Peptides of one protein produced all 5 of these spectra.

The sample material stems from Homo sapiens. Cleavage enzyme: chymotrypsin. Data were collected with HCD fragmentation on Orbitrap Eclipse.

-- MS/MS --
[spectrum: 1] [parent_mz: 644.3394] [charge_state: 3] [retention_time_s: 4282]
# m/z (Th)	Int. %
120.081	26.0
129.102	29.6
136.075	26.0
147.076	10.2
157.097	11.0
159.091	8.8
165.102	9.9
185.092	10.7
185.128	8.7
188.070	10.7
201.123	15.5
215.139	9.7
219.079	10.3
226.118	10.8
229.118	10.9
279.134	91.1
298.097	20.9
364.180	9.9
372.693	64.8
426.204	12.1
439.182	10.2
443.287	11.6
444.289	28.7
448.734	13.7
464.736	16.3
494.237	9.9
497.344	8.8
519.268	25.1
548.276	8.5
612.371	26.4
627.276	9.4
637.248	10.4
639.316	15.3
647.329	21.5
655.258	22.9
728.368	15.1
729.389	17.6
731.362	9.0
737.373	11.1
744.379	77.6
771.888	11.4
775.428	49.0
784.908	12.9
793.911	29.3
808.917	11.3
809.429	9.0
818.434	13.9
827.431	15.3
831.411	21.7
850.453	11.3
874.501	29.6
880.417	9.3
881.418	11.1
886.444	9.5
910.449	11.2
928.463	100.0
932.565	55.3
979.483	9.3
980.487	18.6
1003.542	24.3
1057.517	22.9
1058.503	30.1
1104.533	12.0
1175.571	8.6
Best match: KVAVVDYVEPSPQGTRW
How sure: 0.99
Fragment ions: y4 at 519.27; y5 at 647.33; y6 at 744.38; y6++ at 372.69; y7 at 831.41; y8 at 928.46; y8++ at 464.74; b5 at 497.34; b6 at 612.37; b7 at 775.43; b8 at 874.50; b9 at 1003.54; y6-NH3++ at 364.18; y8-H2O at 910.45; internal PS-CO at 157.10; internal PS at 185.09; internal VE-CO at 201.12; internal PQ at 226.12; internal VE at 229.12; Imm-Y at 136.08; Imm-W at 159.09

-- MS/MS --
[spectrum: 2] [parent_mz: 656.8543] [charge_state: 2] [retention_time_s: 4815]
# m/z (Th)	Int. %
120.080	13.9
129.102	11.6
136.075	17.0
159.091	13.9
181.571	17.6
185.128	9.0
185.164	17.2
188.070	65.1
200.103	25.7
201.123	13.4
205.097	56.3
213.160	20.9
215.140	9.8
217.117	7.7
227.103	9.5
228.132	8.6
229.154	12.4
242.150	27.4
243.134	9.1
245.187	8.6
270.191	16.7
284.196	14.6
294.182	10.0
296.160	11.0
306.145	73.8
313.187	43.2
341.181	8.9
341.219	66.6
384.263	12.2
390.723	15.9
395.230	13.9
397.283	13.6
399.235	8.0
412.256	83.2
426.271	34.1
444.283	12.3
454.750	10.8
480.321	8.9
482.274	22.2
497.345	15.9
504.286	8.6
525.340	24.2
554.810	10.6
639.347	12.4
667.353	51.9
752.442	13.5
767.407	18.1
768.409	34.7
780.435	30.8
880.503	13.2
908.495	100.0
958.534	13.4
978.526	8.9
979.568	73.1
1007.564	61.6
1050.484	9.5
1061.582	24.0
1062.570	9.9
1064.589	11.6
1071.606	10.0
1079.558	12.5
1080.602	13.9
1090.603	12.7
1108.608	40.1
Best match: RLPDGQLQVTW
How sure: 0.99
Fragment ions: y1 at 205.10; y2 at 306.15; b2 at 270.19; b4 at 482.27; b6 at 667.35; b7 at 780.44; b7++ at 390.72; b8 at 908.50; b8++ at 454.75; b9 at 1007.56; b9++ at 504.29; b10 at 1108.61; b10++ at 554.81; b10-H2O at 1090.60; a7 at 752.44; a8 at 880.50; a9 at 979.57; internal LQV at 341.22; Imm-W at 159.09

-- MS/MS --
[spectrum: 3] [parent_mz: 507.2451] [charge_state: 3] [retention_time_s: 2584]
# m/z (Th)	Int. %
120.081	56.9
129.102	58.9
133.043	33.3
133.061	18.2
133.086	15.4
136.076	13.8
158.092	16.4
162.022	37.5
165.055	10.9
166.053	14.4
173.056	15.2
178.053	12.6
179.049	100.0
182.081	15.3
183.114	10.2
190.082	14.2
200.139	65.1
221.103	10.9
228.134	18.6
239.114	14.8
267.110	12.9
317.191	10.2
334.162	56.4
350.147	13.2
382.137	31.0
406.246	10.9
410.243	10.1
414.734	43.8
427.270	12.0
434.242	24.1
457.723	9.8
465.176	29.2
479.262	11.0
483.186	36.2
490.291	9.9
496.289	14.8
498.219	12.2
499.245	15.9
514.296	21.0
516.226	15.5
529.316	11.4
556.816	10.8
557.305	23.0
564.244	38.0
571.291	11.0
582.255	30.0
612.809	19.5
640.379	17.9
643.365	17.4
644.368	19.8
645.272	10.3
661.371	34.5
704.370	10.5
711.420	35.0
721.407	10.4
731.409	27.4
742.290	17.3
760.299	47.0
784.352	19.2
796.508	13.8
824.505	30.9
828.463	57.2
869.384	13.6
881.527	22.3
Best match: NIKASFVDEHTVC[Carbamidomethyl]
How sure: 0.99
Fragment ions: y1 at 179.05; y4 at 516.23; y5 at 645.27; y6 at 760.30; b2 at 228.13; b4 at 427.27; b5 at 514.30; b6 at 661.37; b10++ at 571.29; y4-H2O at 498.22; y6-H2O at 742.29; b4-NH3 at 410.24; b5-H2O at 496.29; b6-H2O at 643.37; b11-H2O++ at 612.81; a2 at 200.14; internal DEH at 382.14; internal KASF at 434.24; internal DEHT at 483.19; Imm-F at 120.08; Imm-C(cam) at 133.04

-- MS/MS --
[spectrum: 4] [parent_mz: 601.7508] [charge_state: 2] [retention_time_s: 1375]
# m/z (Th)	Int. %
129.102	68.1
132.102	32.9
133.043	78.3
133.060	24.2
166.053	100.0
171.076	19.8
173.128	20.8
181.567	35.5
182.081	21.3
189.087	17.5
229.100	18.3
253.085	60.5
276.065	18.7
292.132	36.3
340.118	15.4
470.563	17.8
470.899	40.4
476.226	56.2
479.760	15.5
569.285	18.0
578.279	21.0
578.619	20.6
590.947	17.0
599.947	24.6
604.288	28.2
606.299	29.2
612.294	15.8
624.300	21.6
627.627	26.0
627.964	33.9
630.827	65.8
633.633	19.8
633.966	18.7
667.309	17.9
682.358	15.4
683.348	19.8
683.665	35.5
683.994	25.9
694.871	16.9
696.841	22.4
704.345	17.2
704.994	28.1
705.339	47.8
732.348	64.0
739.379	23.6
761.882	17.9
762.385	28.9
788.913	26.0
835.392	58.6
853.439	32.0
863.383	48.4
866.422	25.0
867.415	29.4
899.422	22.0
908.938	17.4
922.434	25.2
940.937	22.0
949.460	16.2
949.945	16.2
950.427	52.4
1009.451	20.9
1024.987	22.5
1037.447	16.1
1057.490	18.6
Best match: RGFDQQMSSM[Oxidation]
How sure: 0.99
Fragment ions: y1 at 166.05; y2 at 253.09; y3 at 340.12; b4 at 476.23; b5 at 604.29; b6 at 732.35; b7 at 863.38; b8 at 950.43; b9 at 1037.45; y2-CH4SO at 189.09; a6 at 704.35; a7 at 835.39; a9 at 1009.45

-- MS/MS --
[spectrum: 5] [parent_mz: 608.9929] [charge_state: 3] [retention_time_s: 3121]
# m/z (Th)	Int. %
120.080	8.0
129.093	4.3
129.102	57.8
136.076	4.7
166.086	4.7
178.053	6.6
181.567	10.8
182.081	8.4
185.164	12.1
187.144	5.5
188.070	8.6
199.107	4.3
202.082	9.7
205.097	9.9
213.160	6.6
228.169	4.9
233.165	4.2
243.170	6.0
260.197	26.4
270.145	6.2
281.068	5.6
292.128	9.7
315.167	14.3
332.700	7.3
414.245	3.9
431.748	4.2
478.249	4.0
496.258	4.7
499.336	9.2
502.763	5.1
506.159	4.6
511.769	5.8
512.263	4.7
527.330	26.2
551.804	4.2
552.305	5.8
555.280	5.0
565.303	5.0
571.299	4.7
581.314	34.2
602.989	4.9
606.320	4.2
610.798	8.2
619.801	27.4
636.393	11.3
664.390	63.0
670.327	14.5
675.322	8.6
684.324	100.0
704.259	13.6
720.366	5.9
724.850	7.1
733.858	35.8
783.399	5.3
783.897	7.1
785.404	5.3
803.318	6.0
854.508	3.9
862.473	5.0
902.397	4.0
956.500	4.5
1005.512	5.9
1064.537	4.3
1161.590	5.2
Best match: RTVGIHPTC[Carbamidomethyl]SEEVVKL
How sure: 0.99
Fragment ions: y2 at 260.20; y9 at 1064.54; y10 at 1161.59; b4 at 414.25; b5 at 527.33; b6 at 664.39; b6++ at 332.70; b8++ at 431.75; b9++ at 511.77; b10++ at 555.28; b11++ at 619.80; b12++ at 684.32; b13++ at 733.86; b14++ at 783.40; y2-NH3 at 243.17; b9-H2O++ at 502.76; b11-H2O++ at 610.80; b12-H2O++ at 675.32; b13-H2O++ at 724.85; a5 at 499.34; a6 at 636.39; precursor-H2O+++ at 602.99; internal PT at 199.11; internal VK at 228.17; internal C[Carbamidomethyl]SEE at 506.16; internal PTC[Carbamidomethyl]SEE at 704.26; b14++ isotope at 783.90

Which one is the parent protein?
Thioredoxin reductase 2, mitochondrial (TXNRD2, Q9NNW7).

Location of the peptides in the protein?
KVAVVDYVEPSPQGTRW (64-80), NIKASFVDEHTVC (156-168), RGFDQQMSSM (254-263), RLPDGQLQVTW (286-296), RTVGIHPTCSEEVVKL (492-507).

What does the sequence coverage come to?
Covered: 67 of 524 residues = 13%.